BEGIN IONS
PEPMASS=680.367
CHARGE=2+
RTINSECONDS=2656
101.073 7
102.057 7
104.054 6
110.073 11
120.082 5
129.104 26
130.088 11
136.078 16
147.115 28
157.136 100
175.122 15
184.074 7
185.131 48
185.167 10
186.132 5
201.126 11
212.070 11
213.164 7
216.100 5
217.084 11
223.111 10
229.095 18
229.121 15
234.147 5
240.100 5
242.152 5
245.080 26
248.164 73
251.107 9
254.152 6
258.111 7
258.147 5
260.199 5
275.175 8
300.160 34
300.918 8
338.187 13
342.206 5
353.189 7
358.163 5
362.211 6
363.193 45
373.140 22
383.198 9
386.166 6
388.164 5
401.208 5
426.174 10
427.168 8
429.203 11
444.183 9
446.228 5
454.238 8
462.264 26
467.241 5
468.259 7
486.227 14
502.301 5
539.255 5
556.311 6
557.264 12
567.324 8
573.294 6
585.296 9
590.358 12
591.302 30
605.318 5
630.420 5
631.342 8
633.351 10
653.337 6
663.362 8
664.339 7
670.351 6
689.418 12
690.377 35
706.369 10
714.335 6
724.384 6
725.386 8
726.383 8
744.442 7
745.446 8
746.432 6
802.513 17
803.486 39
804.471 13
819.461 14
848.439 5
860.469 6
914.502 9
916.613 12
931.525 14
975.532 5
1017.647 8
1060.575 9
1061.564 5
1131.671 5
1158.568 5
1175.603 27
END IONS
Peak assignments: 147.115: y1 +K, 248.164: y2 +T, 363.193: y3 +N[Deamidated], 462.264: y4 +V, 591.302: y5 +E, 690.377: y6 +V, 931.525: y8 +QL, 1060.575: y9 +E, 1175.603: y10 +D, 185.131: b2 +AL, 300.160: b3 +D, 429.203: b4 +E, 557.264: b5 +Q, 670.351: b6 +L, 129.104: y1-H2O, 130.088: y1-NH3, 573.294: y5-H2O, 914.502: y8-NH3, 1158.568: y10-NH3, 539.255: b5-H2O, 157.136: a2, 401.208: a4, 342.206: int(LVE), 373.140: int(DEQ), 486.227: int(LDEQ), 101.073: imm. Q, 102.057: imm. E, 186.132: b2 M+1
Match: ALDEQLVEVN[Deamidated]TK - very high
Molecular formula: C58H98N14O23
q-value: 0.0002
From protein: Serine--tRNA ligase (serS, A0A1D2L135)
Neutral mass: 1358.719 Da
Order not fixed by the main ion series: A1-L2

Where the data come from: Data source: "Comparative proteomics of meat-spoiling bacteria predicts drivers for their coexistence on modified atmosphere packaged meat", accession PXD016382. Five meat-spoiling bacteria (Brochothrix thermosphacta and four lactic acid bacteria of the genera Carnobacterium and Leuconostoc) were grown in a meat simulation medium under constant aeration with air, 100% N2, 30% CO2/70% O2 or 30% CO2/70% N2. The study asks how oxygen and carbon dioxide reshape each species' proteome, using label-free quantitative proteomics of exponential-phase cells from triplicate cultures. Sample conditions: material: bacterial cells; medium: meat simulation medium; time: exponential growth phase. The proteins had been digested by trypsin. Setup: Q Exactive HF-X, HCD.